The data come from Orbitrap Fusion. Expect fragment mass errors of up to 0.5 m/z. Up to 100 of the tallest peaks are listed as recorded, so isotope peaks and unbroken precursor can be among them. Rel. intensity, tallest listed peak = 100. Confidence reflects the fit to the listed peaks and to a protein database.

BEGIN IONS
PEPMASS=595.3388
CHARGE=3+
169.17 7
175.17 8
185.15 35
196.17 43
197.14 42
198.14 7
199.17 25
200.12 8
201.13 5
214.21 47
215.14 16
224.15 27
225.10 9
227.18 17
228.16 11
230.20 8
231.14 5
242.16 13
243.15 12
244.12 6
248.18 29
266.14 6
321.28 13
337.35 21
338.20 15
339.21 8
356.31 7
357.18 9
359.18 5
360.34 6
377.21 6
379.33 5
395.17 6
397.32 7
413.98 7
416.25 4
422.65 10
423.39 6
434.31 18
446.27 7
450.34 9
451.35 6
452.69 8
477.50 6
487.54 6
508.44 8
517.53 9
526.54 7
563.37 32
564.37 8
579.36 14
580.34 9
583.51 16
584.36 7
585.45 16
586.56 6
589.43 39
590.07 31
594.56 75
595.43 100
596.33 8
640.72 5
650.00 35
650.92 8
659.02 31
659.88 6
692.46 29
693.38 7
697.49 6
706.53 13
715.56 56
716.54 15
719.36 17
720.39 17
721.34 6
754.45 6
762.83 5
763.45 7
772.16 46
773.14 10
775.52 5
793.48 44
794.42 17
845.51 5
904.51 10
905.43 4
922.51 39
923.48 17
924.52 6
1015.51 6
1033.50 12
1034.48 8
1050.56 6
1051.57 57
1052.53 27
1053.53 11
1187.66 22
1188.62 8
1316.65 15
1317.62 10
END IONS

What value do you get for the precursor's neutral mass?
1782.995 Da, from (m/z − 1.00728) × 3.

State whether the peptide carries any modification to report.
Yes. Modification list: a heavy SILAC label on K6, a heavy SILAC label on K13 and a heavy SILAC label on R14.

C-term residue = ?
Residue: arginine (R).

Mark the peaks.
185.15 y1 +R(+10) | 321.28 y2 +K(+8) | 434.31 y3 +L | 563.37 y4 +E | 692.46 y5 +E | 793.48 y6 +T | 922.51 y7 +E | 1051.57 y8 +E | 526.54 y8^2 | 1187.66 y9 +K(+8) | 1316.65 y10 +E | 659.02 y10^2 | 715.56 y11^2 +L | 772.16 y12^2 +I | 242.16 b2 +QI | 416.25 y3-H2O | 224.15 b2-H2O | 450.34 b4-H2O | 579.36 b5-H2O | 214.21 a2 | 589.43 precursor-H2O^3 | 564.37 y4 13C | 693.38 y5 13C | 794.42 y6 13C | 923.48 y7 13C | 1052.53 y8 13C | 1188.62 y9 13C | 1317.62 y10 13C

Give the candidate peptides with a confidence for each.
QIILEK(+8)EETEELK(+8)R(+10) (99%)

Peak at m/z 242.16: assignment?
That's b2 at m/z 242.16, in other words the first 2 residues (QI), charge 1+.